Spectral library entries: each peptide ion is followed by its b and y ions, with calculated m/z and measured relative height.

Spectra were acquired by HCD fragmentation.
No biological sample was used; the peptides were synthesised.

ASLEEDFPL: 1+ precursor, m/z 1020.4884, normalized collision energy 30
productMz=159.076; rel_int=4; ann=b2
productMz=229.155; rel_int=100; ann=y2
productMz=272.160; rel_int=9; ann=b3
productMz=376.223; rel_int=24; ann=y3
productMz=401.203; rel_int=30; ann=b4
productMz=530.246; rel_int=13; ann=b5
productMz=645.273; rel_int=35; ann=b6
productMz=792.341; rel_int=7; ann=b7

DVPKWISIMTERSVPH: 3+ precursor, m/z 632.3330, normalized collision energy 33
productMz=156.077; rel_int=100; ann=y1
productMz=215.103; rel_int=9; ann=b2
productMz=253.130; rel_int=85; ann=y2
productMz=312.155; rel_int=2; ann=b3
productMz=439.230; rel_int=2; ann=y4
productMz=478.735; rel_int=2; ann=y8++
productMz=535.277; rel_int=4; ann=y9++
productMz=578.793; rel_int=17; ann=y10++
productMz=595.331; rel_int=4; ann=y5
productMz=626.330; rel_int=10; ann=b5
productMz=635.335; rel_int=19; ann=y11++
productMz=724.374; rel_int=4; ann=y6
productMz=728.374; rel_int=42; ann=y12++
productMz=728.884; rel_int=24; ann=b12++
productMz=772.401; rel_int=3; ann=b13++
productMz=792.422; rel_int=12; ann=y13++
productMz=821.935; rel_int=5; ann=b14++
productMz=825.421; rel_int=14; ann=y7
productMz=826.446; rel_int=6; ann=b7
productMz=840.948; rel_int=9; ann=y14++
productMz=956.462; rel_int=15; ann=y8
productMz=1069.546; rel_int=5; ann=y9
productMz=1070.570; rel_int=3; ann=b9
productMz=1156.578; rel_int=23; ann=y10
productMz=1269.662; rel_int=6; ann=y11
productMz=1455.741; rel_int=4; ann=y12
productMz=1456.762; rel_int=2; ann=b12

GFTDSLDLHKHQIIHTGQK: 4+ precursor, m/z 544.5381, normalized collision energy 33
productMz=147.113; rel_int=39; ann=y1
productMz=205.097; rel_int=61; ann=b2
productMz=266.161; rel_int=15; ann=y7+++
productMz=275.171; rel_int=6; ann=y2
productMz=285.653; rel_int=6; ann=y5++
productMz=306.145; rel_int=15; ann=b3
productMz=332.193; rel_int=18; ann=y3
productMz=433.241; rel_int=42; ann=y4
productMz=442.918; rel_int=8; ann=y11+++
productMz=462.767; rel_int=3; ann=y8++
productMz=480.613; rel_int=29; ann=y12+++
productMz=518.955; rel_int=14; ann=y13+++
productMz=531.296; rel_int=44; ann=y9++
productMz=556.650; rel_int=26; ann=y14+++
productMz=570.299; rel_int=58; ann=y5
productMz=585.660; rel_int=76; ann=y15+++
productMz=595.344; rel_int=27; ann=y10++
productMz=624.003; rel_int=65; ann=y16+++
productMz=657.685; rel_int=100; ann=y17+++
productMz=663.873; rel_int=47; ann=y11++
productMz=677.013; rel_int=6; ann=b18+++
productMz=683.383; rel_int=45; ann=y6
productMz=720.415; rel_int=44; ann=y12++
productMz=777.929; rel_int=68; ann=y13++
productMz=796.468; rel_int=30; ann=y7
productMz=834.471; rel_int=23; ann=y14++
productMz=871.952; rel_int=5; ann=b15++
productMz=877.987; rel_int=70; ann=y15++
productMz=924.526; rel_int=20; ann=y8
productMz=935.500; rel_int=23; ann=y16++
productMz=1061.585; rel_int=23; ann=y9
productMz=1189.680; rel_int=6; ann=y10

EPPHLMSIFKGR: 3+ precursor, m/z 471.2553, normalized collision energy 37
productMz=175.119; rel_int=23; ann=y1
productMz=227.103; rel_int=3; ann=b2
productMz=232.140; rel_int=30; ann=y2
productMz=254.156; rel_int=14; ann=y4++
productMz=310.698; rel_int=2; ann=y5++
productMz=354.214; rel_int=3; ann=y6++
productMz=360.235; rel_int=59; ann=y3
productMz=419.734; rel_int=4; ann=y7++
productMz=476.276; rel_int=5; ann=y8++
productMz=507.304; rel_int=100; ann=y4
productMz=544.805; rel_int=22; ann=y9++
productMz=593.332; rel_int=9; ann=y10++
productMz=620.388; rel_int=16; ann=y5
productMz=707.420; rel_int=38; ann=y6
productMz=838.460; rel_int=43; ann=y7
productMz=951.544; rel_int=38; ann=y8
productMz=1088.603; rel_int=3; ann=y9

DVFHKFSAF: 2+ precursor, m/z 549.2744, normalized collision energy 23
productMz=166.086; rel_int=38; ann=y1
productMz=215.103; rel_int=26; ann=b2
productMz=237.123; rel_int=12; ann=y2
productMz=324.155; rel_int=6; ann=y3
productMz=362.171; rel_int=7; ann=b3
productMz=368.692; rel_int=8; ann=y6++
productMz=431.216; rel_int=4; ann=b7++
productMz=442.227; rel_int=100; ann=y7++
productMz=466.735; rel_int=39; ann=b8++
productMz=471.224; rel_int=6; ann=y4
productMz=491.761; rel_int=18; ann=y8++
productMz=499.230; rel_int=11; ann=b4
productMz=599.319; rel_int=20; ann=y5
productMz=627.325; rel_int=6; ann=b5
productMz=736.378; rel_int=39; ann=y6
productMz=774.393; rel_int=9; ann=b6
productMz=861.425; rel_int=12; ann=b7
productMz=883.446; rel_int=40; ann=y7
productMz=932.462; rel_int=15; ann=b8

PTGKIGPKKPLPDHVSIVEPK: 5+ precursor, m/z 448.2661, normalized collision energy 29
productMz=147.113; rel_int=15; ann=y1
productMz=187.108; rel_int=2; ann=y3++
productMz=199.108; rel_int=8; ann=b2
productMz=236.642; rel_int=2; ann=y4++
productMz=244.166; rel_int=100; ann=y2
productMz=249.158; rel_int=1; ann=b5++
productMz=256.129; rel_int=1; ann=b3
productMz=277.668; rel_int=2; ann=b6++
productMz=293.184; rel_int=2; ann=y5++
productMz=303.196; rel_int=3; ann=b9+++
productMz=335.547; rel_int=3; ann=b10+++
productMz=336.700; rel_int=1; ann=y6++
productMz=373.241; rel_int=35; ann=b11+++
productMz=374.205; rel_int=6; ann=y10+++
productMz=384.224; rel_int=7; ann=b4
productMz=386.234; rel_int=2; ann=y7++
productMz=390.242; rel_int=4; ann=b8++
productMz=405.592; rel_int=1; ann=b12+++
productMz=443.934; rel_int=5; ann=b13+++
productMz=444.250; rel_int=8; ann=y12+++
productMz=454.290; rel_int=20; ann=b9++
productMz=454.764; rel_int=13; ann=y8++
productMz=472.277; rel_int=26; ann=y4
productMz=489.621; rel_int=73; ann=b14+++
productMz=502.816; rel_int=1; ann=b10++
productMz=512.277; rel_int=4; ann=y9++
productMz=522.644; rel_int=17; ann=b15+++
productMz=551.654; rel_int=46; ann=b16+++
productMz=554.330; rel_int=3; ann=b6
productMz=559.358; rel_int=6; ann=b11++
productMz=560.803; rel_int=54; ann=y10++
productMz=581.005; rel_int=6; ann=y16+++
productMz=585.361; rel_int=16; ann=y5
productMz=589.349; rel_int=8; ann=b17+++
productMz=617.346; rel_int=4; ann=y11++
productMz=618.700; rel_int=2; ann=y17+++
productMz=622.372; rel_int=5; ann=b18+++
productMz=665.398; rel_int=4; ann=b13++
productMz=665.872; rel_int=8; ann=y12++
productMz=672.393; rel_int=39; ann=y6
productMz=680.405; rel_int=1; ann=y19+++
productMz=733.928; rel_int=3; ann=b14++
productMz=771.461; rel_int=7; ann=y7
productMz=779.477; rel_int=3; ann=b8
productMz=783.462; rel_int=2; ann=b15++
productMz=826.978; rel_int=4; ann=b16++
productMz=907.572; rel_int=1; ann=b9
productMz=908.520; rel_int=2; ann=y8
productMz=1120.600; rel_int=2; ann=y10

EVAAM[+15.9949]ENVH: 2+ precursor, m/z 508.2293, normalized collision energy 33
productMz=156.077; rel_int=82; ann=y1
productMz=229.118; rel_int=41; ann=b2
productMz=255.145; rel_int=31; ann=y2
productMz=300.155; rel_int=11; ann=b3
productMz=323.137; rel_int=30; ann=y5++
productMz=358.655; rel_int=31; ann=y6++
productMz=369.188; rel_int=35; ann=y3
productMz=394.174; rel_int=11; ann=y7++
productMz=498.231; rel_int=54; ann=y4
productMz=645.266; rel_int=92; ann=y5
productMz=716.303; rel_int=75; ann=y6
productMz=787.340; rel_int=100; ann=y7

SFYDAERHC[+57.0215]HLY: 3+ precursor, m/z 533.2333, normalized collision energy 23
productMz=182.081; rel_int=22; ann=y1
productMz=235.108; rel_int=11; ann=b2
productMz=295.165; rel_int=1; ann=y2
productMz=398.171; rel_int=1; ann=b3
productMz=443.211; rel_int=1; ann=y6++
productMz=543.251; rel_int=4; ann=y8++
productMz=592.255; rel_int=3; ann=y4
productMz=600.764; rel_int=14; ann=y9++
productMz=652.267; rel_int=3; ann=b10++
productMz=682.296; rel_int=100; ann=y10++
productMz=708.809; rel_int=3; ann=b11++
productMz=755.830; rel_int=5; ann=y11++
productMz=885.415; rel_int=2; ann=y6